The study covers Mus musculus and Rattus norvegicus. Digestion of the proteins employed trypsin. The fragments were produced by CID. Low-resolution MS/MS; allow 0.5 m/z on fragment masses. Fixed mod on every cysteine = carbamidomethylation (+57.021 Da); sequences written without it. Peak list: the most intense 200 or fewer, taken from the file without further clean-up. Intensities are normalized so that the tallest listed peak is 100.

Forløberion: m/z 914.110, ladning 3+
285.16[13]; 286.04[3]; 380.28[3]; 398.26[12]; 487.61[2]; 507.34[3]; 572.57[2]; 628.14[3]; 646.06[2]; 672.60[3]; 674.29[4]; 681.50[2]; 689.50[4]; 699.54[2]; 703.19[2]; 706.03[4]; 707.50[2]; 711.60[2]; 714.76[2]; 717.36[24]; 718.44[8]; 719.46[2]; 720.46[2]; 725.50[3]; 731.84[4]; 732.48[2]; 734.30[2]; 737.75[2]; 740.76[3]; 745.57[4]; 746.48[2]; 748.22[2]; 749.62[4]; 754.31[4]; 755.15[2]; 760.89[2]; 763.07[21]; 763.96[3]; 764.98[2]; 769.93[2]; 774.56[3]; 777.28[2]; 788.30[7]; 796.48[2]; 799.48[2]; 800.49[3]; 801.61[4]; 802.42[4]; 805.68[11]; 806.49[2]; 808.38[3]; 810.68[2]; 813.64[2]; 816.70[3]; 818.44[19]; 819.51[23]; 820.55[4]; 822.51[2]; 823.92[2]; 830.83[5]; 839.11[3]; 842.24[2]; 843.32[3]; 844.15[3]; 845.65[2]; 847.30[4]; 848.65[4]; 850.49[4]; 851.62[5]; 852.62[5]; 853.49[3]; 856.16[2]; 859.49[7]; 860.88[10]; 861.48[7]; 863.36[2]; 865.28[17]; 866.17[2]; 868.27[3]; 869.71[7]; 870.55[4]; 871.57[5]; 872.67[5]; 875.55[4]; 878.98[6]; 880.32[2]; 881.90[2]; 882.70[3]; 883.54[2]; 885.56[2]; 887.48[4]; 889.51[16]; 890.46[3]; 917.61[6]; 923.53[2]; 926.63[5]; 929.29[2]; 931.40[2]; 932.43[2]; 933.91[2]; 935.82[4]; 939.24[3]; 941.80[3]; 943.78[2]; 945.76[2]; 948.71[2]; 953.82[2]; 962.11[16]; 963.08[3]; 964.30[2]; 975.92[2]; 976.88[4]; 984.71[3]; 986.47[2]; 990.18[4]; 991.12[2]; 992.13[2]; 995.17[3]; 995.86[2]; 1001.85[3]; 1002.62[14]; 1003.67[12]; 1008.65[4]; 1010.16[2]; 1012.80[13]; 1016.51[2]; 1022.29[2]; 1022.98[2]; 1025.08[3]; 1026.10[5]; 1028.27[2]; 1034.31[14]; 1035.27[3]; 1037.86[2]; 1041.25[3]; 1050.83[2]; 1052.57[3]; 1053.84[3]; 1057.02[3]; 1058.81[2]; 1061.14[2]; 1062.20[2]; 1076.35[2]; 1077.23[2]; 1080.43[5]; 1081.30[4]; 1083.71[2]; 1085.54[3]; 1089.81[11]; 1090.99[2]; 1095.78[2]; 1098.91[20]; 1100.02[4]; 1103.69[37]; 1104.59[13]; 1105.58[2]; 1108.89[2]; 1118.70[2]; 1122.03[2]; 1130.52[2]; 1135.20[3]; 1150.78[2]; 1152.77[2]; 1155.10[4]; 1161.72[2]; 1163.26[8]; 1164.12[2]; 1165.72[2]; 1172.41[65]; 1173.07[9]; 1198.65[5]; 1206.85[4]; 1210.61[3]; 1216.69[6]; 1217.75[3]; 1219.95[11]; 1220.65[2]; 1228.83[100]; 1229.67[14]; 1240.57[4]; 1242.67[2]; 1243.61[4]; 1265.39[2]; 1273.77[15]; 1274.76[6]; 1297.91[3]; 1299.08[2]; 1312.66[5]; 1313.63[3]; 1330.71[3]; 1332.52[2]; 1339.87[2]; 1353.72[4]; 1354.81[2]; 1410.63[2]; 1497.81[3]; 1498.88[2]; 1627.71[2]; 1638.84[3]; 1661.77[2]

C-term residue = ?
That is lysine (K).

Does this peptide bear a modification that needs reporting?
None to report.

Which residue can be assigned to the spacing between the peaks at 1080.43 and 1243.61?
gap=163.18; residue=tyrosine (Y); residue mass=163.06

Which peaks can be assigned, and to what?
b2: 285.16
b3-H2O: 380.28
b3: 398.26
y5: 507.34
b5: 674.29
y7: 717.36
y7 M+1: 718.44
b12^2+: 763.07
y8-H2O: 800.49
y8: 818.44
b13^2+ or y22^3+: 819.51
b14-H2O^2+: 860.88
y23^3+: 865.28
y9: 889.51
y9 M+1: 890.46
b16^2+: 962.11
y10: 1002.62
b17^2+: 1012.80
y19^2+: 1034.31
b8: 1080.43
b8 M+1: 1081.30
y20-H2O^2+: 1089.81
y20^2+: 1098.91
y11: 1103.69
y11 M+1: 1104.59
y21^2+: 1172.41
y12: 1216.69
y12 M+1: 1217.75
y22^2+: 1228.83
b9: 1243.61
y13: 1273.77
y13 M+1: 1274.76
b10: 1330.71
y15: 1497.81
y15 M+1: 1498.88

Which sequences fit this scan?
FHLFENEYYSHGITLATPLSGSEK, very strong

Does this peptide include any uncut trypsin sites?
Missed sites: 0.

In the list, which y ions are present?
y5, y7, y8, y9, y10, y11, y12, y13, y15, y19, y20, y21, y22 and y23.